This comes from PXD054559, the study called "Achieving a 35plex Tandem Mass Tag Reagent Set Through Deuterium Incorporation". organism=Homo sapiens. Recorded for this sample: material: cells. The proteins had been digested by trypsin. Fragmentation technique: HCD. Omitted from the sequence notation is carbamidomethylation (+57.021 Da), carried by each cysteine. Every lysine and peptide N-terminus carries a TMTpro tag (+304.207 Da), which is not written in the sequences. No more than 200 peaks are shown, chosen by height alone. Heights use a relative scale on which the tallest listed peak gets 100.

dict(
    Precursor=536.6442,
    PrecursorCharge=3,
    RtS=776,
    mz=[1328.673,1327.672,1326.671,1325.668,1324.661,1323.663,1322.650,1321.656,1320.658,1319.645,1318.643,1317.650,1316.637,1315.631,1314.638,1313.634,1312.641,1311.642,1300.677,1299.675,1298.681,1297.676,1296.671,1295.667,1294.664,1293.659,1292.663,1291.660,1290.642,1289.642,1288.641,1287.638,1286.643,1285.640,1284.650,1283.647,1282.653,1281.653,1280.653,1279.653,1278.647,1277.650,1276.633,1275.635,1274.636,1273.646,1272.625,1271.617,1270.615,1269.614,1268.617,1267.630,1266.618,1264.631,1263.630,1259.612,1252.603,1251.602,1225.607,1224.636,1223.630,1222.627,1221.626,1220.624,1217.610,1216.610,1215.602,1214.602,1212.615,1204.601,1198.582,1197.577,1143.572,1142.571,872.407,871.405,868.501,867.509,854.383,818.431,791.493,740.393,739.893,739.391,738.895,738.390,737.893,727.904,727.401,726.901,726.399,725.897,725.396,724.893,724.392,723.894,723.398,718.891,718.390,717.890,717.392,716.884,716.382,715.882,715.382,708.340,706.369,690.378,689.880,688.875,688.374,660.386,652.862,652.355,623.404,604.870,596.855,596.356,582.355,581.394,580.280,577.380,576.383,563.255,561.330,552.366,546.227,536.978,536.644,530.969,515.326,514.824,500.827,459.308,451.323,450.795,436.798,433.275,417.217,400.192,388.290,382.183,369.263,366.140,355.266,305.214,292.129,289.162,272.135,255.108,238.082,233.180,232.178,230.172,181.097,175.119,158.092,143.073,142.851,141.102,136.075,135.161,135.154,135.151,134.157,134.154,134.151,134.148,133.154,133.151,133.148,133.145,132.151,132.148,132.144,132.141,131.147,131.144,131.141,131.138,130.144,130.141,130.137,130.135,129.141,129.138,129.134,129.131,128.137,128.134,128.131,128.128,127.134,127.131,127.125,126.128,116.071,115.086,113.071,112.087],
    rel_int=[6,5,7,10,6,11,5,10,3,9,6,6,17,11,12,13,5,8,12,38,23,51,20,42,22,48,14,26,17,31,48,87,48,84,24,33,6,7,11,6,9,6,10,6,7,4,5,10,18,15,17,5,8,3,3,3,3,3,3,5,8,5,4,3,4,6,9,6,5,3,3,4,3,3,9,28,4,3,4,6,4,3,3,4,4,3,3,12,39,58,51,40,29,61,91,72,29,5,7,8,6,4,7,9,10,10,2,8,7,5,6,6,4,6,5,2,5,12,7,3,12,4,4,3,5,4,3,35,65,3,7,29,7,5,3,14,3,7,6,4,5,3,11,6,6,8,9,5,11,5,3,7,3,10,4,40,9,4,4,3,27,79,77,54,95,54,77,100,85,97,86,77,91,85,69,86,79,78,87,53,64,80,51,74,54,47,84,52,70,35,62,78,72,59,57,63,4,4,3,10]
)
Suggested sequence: KYQYQNR
Match probability: 0.99
PTMs: only the fixed ones
Formula: C60[13C]14H116N16[15N]4O19
Error: +1.9 ppm
Intensity explained: 61%
Source protein: Programmed cell death protein 10 (PDCD10, Q9BUL8)
Residues: 151-157
Taxon: Homo sapiens
Residues the ladder does not order: none
Peak assignments:
m/z 112.087: imm. R-NH3
m/z 126.128: reporter
m/z 127.125: reporter
m/z 127.131: reporter
m/z 127.134: reporter
m/z 128.128: reporter
m/z 128.131: reporter
m/z 128.134: reporter
m/z 128.137: reporter
m/z 129.131: reporter
m/z 129.134: reporter
m/z 129.138: reporter
m/z 129.141: reporter
m/z 130.135: reporter
m/z 130.137: reporter
m/z 130.141: reporter
m/z 130.144: reporter
m/z 131.138: reporter
m/z 131.141: reporter
m/z 131.144: reporter
m/z 131.147: reporter
m/z 132.141: reporter
m/z 132.144: reporter
m/z 132.148: reporter
m/z 132.151: reporter
m/z 133.145: reporter
m/z 133.148: reporter
m/z 133.151: reporter
m/z 133.154: reporter
m/z 134.148: reporter
m/z 134.151: reporter
m/z 134.154: reporter
m/z 134.157: reporter
m/z 135.151: reporter
m/z 135.154: reporter
m/z 135.161: reporter
m/z 136.075: imm. Y
m/z 158.092: y1-NH3
m/z 175.119: y1
m/z 272.135: y2-NH3
m/z 289.162: y2
m/z 305.214: intact tag
m/z 369.263: b1 2+
m/z 400.192: y3-NH3
m/z 417.217: y3
m/z 450.795: b2 2+
m/z 514.824: b3 2+
m/z 515.326: b3 2+ 13C
m/z 530.969: precursor-NH3 3+
m/z 536.644: precursor 3+
m/z 536.978: precursor 3+ 13C
m/z 563.255: y4-NH3
m/z 580.280: y4
m/z 596.356: b4 2+
m/z 596.855: b4 2+ 13C
m/z 660.386: b5 2+
m/z 708.340: y5
m/z 854.383: y6-NH3
m/z 871.405: y6
m/z 872.407: y6 13C